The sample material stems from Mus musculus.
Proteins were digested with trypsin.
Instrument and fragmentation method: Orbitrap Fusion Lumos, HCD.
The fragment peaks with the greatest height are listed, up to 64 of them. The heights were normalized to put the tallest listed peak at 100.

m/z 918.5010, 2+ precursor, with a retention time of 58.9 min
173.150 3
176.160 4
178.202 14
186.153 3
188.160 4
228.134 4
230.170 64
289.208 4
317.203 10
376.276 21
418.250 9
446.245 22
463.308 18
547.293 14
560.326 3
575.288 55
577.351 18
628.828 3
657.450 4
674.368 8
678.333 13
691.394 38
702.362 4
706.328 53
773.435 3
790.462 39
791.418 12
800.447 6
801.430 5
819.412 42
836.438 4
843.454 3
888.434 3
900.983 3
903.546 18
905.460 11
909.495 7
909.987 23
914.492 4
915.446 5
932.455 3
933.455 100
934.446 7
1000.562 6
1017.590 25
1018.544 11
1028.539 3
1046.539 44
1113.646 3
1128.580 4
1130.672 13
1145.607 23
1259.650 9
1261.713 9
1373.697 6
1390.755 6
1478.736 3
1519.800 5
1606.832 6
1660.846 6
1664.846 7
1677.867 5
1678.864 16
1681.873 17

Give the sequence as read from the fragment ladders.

Precursor: m/z 918.5010; charge: 2+; neutral mass: 1834.987 Da.

The y-ion series, read from the C-terminus, with a start of 19.018 (water plus a proton):
y1 376.276: +357.258 = K(+229.16)
y2 463.308: +87.032 = S
y3 577.351: +114.043 = N
y4 691.394: +114.043 = N
y5 790.462: +99.068 = V
y6 903.546: +113.084 = L/I
y7 1017.590: +114.044 = N
y8 1130.672: +113.082 = L/I
y9 1261.713: +131.041 = M
y10 1390.755: +129.042 = E
y11 1519.800: +129.045 = E
From the last y ion to the intact peptide (MH+): 316.19 = S with the terminal +229.16

Reading from the N-terminal end, the b series starts at a proton (1.007):
b1 317.203: +316.196 = S with the terminal +229.16
b2 446.245: +129.042 = E
b3 575.288: +129.043 = E
b4 706.328: +131.040 = M
b5 819.412: +113.084 = L/I
b6 933.455: +114.043 = N
b7 1046.539: +113.084 = L/I
b8 1145.607: +99.068 = V
b9 1259.650: +114.043 = N
b10 1373.697: +114.047 = N
Remainder from the last b ion to MH+ minus water: 444.29 = a gap that fits K(+229.16) + S (order open)

[TMT6plex]-SEEMLNIVNNSK[TMT6plex], calculated mass 1834.986 Da, is the peptide that was matched. Caveat: nothing in these steps tells L from I.

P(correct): 0.99
Annotation: 376.28 [y1 +K[TMT6plex]] | 463.31 [y2 +S] | 577.35 [y3 +N] | 691.39 [y4 +N] | 790.46 [y5 +V] | 903.55 [y6 +I] | 1017.59 [y7 +N] | 1130.67 [y8 +L] | 1261.71 [y9 +M] | 1390.76 [y10 +E] | 1519.80 [y11 +E] | 317.20 [b1 +[TMT6plex]-S] | 446.25 [b2 +E] | 575.29 [b3 +E] | 706.33 [b4 +M] | 819.41 [b5 +L] | 933.46 [b6 +N] | 1046.54 [b7 +I] | 1145.61 [b8 +V] | 1259.65 [b9 +N] | 1373.70 [b10 +N] | 560.33 [y3-NH3] | 674.37 [y4-NH3] | 773.44 [y5-NH3] | 1000.56 [y7-NH3] | 1113.65 [y8-NH3] | 915.45 [b6-H2O] | 1128.58 [b8-NH3] | 289.21 [a1] | 418.25 [a2] | 547.29 [a3] | 678.33 [a4] | 791.42 [a5] | 905.46 [a6] | 1018.54 [a7] | 909.50 [prec-H2O++] | 909.99 [prec-NH3++] | 228.13 [internal-LN] | 230.17 [intact tag]